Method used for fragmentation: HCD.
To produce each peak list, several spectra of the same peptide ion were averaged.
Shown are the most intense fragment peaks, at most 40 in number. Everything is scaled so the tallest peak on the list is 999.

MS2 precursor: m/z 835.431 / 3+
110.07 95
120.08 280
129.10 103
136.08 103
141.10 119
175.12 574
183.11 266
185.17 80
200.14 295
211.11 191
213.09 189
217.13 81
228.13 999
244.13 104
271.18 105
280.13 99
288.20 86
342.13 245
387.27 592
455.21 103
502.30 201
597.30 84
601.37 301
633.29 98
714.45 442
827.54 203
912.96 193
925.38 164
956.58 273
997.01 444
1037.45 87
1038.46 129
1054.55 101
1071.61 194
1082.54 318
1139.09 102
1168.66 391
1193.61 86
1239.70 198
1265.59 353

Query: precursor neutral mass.
From (m/z − 1.00728) × 3 we get 2503.271 Da.

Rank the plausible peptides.
LNIGNPAPFGFDAPDEILVDVIR with a sodium ion in place of a proton (+21.982 Da) (unlocalised)
Match confidence: almost certain, 99%

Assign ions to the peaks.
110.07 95 n/a
120.08 280 immonium F
129.10 103 n/a
136.08 103 n/a
141.10 119 n/a
175.12 574 y1
183.11 266 n/a
185.17 80 n/a
200.14 295 a2
211.11 191 b2-NH3
213.09 189 int PD
217.13 81 n/a
228.13 999 b2
244.13 104 n/a
271.18 105 y2-NH3
280.13 99 n/a
288.20 86 y2
342.13 245 int PDE
387.27 592 y3
455.21 103 int PDEI
502.30 201 y4
597.30 84 n/a
601.37 301 y5
633.29 98 n/a
714.45 442 y6
827.54 203 y7
912.96 193 y16 2+
925.38 164 n/a
956.58 273 y8
997.01 444 y18 2+
1037.45 87 n/a
1038.46 129 n/a
1054.55 101 n/a
1071.61 194 y9
1082.54 318 y20 2+
1139.09 102 y21 2+
1168.66 391 y10
1193.61 86 n/a
1239.70 198 y11
1265.59 353 b12

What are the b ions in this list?
b2 and b12.